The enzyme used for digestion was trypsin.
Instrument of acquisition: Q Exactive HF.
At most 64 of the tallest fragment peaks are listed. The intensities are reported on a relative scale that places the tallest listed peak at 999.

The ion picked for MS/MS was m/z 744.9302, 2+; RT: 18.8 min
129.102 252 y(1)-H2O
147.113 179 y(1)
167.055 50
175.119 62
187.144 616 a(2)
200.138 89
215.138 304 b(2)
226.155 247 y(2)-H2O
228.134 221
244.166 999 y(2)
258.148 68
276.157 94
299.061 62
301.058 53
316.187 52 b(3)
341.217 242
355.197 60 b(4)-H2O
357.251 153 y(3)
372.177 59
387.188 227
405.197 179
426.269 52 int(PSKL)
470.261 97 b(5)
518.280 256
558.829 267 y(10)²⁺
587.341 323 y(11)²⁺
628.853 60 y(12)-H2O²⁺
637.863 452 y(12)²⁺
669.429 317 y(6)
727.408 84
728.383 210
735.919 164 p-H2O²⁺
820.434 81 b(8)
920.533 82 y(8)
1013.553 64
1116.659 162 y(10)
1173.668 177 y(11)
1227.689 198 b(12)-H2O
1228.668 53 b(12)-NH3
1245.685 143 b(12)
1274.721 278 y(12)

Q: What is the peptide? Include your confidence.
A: TLTGPVNHPSKLPK
Probability correct: 99%